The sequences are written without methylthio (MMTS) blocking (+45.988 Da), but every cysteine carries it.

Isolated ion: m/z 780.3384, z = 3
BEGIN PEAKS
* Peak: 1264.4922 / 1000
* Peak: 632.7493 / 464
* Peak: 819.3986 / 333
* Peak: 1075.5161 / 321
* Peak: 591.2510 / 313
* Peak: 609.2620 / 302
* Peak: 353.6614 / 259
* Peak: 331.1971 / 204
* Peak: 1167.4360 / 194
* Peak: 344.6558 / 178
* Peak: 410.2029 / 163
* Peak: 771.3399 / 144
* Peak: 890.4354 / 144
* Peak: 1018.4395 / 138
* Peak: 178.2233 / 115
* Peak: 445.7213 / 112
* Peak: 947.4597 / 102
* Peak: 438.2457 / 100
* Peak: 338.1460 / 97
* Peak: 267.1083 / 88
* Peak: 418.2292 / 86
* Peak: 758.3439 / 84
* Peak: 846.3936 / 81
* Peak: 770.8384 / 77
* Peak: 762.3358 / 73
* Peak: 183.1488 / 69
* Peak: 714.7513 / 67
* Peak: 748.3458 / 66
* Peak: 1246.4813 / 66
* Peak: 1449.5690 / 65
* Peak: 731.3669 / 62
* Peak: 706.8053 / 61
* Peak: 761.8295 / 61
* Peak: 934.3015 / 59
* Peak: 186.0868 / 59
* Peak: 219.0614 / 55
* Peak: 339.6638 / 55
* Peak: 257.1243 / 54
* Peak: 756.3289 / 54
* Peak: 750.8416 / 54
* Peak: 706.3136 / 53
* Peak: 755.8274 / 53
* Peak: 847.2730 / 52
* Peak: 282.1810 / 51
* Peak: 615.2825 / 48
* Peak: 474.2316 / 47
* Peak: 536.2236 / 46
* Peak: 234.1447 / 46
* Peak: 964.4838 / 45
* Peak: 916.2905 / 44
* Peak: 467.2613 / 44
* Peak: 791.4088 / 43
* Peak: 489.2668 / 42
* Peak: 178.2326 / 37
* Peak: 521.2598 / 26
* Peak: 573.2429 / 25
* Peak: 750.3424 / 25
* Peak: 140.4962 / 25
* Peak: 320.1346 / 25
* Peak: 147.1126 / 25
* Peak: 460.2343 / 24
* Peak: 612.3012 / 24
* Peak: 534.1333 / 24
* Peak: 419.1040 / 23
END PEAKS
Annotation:
| m/z | ion |
|---|---|
| 147.1126 | y1 |
| 186.0868 | int GQ |
| 234.1447 | y2 |
| 257.1243 | int AGQ |
| 267.1083 | b2 |
| 282.1810 | int PLA |
| 320.1346 | b3-H2O |
| 331.1971 | y3 |
| 338.1460 | b3 |
| 344.6558 | b7-H2O++ |
| 353.6614 | b7++ |
| 410.2029 | b8++ |
| 418.2292 | y4 |
| 419.1040 | int PCGD |
| 445.7213 | b9++ |
| 467.2613 | int PLAGQ |
| 474.2316 | b10++ |
| 489.2668 | y5 |
| 534.1333 | int PCGDD |
| 591.2510 | b6-H2O |
| 609.2620 | b6 |
| 632.7493 | y12++ |
| 706.3136 | b7 |
| 731.3669 | y7 |
| 791.4088 | a8 |
| 819.3986 | b8 |
| 846.3936 | y8 |
| 890.4354 | b9 |
| 947.4597 | b10 |
| 1018.4395 | y10 |
| 1075.5161 | b11 |
| 1167.4360 | y11 |
| 1246.4813 | y12-H2O |
| 1264.4922 | y12 |
| 1449.5690 | y14 |
Candidates:
1. HEAPSSPLAGQPCGDDQNASPSK (confident)
Modified residues: only the fixed ones
Chemical formula: C94H147N29O37S2
Source protein: Nuclear receptor corepressor 1 (Ncor1, Q5RIM6)
Location: 154-176
Order taken from the database: H1-E2, P4-S6, G14-D15, Q17-N18

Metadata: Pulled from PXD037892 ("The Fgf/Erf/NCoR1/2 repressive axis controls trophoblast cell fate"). Species sampled: Mus musculus. Sample conditions: strain: TSGFP trophoblast stem cell line; material: trophoblast stem cells; genotype: Tbl1x-3xFlag overexpression; treatment: PD0325901; dose: 3 µM; extract: anti-FLAG co-immunoprecipitation of nuclear extract, on-bead digest; method: Orbitrap Fusion Lumos. The protease here was trypsin. For these spectra the fragmentation method was HCD.